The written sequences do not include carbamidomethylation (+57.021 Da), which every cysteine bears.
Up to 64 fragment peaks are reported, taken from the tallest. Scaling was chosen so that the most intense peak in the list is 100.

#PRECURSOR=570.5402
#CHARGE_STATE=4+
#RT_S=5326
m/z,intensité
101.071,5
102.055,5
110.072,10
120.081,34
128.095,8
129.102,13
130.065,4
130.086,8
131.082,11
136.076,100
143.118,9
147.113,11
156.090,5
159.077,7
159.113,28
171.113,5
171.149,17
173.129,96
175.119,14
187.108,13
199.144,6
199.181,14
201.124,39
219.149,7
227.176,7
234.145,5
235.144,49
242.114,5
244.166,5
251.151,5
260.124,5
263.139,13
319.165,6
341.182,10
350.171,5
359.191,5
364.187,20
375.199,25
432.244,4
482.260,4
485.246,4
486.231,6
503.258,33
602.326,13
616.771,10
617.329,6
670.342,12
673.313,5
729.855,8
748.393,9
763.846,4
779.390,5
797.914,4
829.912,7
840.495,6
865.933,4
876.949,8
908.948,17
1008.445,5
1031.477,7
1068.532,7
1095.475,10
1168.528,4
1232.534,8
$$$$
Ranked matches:
1) SLYVSATVILHSGSDM(ox)VQAER, 0.99
Molecular formula: C97H159N27O34S
Calculated monoisotopic mass: 2278.1263 Da
Share of listed intensity explained: 75%
Protein's organism: Homo sapiens
Residues the ladder does not order: S1-L2, S5-A6, G13-M16, A19-E20
Explained peaks: Imm-Q at 101.071, Imm-E at 102.055, Imm-H at 110.072, int(SA-28) at 131.082, Imm-Y at 136.076, int(SA) at 159.077, int(VS-28) at 159.113, a2 at 173.129, y1 at 175.119, int(VS) at 187.108, int(IL-28) at 199.181, b2 at 201.124, int(IL) at 227.176, int(YV-28) at 235.144, int(SAT-18) at 242.114, int(LH) at 251.151, int(SAT) at 260.124, int(YV) at 263.139, int(YVS) at 350.171, int(VSAT) at 359.191, b3 at 364.187, y3 at 375.199, y4-18 at 485.246, y4-17 at 486.231, y4 at 503.258, y5 at 602.326, y11^2 at 616.771, y12^2 at 673.313, y13^2 at 729.855, y14^2 at 779.390, y15-64^2 at 797.914, y15^2 at 829.912, y17-64^2 at 876.949, y17^2 at 908.948, y9 at 1008.445, y10-64 at 1031.477, y10 at 1095.475, y11-64 at 1168.528, y11 at 1232.534

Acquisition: The origin of the sample is Homo sapiens. Enzyme: trypsin. Fragmentation | HCD.